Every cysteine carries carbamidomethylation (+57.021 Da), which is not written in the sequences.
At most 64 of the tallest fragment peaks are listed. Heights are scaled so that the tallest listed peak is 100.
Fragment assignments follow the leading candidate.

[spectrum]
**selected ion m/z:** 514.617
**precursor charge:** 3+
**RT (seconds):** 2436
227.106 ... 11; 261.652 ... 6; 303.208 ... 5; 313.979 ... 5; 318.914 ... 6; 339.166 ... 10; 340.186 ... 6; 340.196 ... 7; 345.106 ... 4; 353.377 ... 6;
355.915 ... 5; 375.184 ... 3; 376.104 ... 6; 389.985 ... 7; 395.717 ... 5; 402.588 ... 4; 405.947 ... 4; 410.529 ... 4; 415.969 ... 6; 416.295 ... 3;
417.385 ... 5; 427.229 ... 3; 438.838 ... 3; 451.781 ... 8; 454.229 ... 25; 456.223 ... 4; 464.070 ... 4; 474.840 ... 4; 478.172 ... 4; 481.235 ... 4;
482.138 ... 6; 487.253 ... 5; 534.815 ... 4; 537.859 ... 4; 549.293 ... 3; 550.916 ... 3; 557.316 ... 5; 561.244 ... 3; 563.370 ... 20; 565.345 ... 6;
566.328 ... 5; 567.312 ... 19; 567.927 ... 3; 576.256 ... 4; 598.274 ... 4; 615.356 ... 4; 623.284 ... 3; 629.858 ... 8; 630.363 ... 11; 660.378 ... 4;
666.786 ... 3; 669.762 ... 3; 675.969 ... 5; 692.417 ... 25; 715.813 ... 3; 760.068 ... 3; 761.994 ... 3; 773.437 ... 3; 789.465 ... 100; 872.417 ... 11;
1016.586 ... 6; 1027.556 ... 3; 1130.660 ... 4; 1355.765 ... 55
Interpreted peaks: 303.21 -> y(2)+ | 340.19 -> internal PEL | 416.30 -> y(3)+ | 451.78 -> y(7)++ | 454.23 -> internal PELN | 487.25 -> internal IPEF | 563.37 -> y(4)+ | 565.35 -> y(9)++ | 567.31 -> internal PELNI | 629.86 -> y(10)++ | 630.36 -> y(10)++ isotope | 692.42 -> y(5)+ | 789.47 -> y(6)+ | 1016.59 -> y(8)+ | 1355.77 -> y(11)+
Assignment: GEPELNIPEFIKR (99%)
Mods: none; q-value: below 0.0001; Protein match: ABC transporter, ATP-binding protein (BruAb1_0941, Q57DH9); Residues the ladder does not order: G1-E2, K12-R13

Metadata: The biological source of the sample is Brucella abortus. The sample: material: cell lysate; extract: Strep-tag affinity pull-down of MpcA (MagStrep XT beads). Digestion enzyme: trypsin. Instrument of acquisition: timsTOF Pro.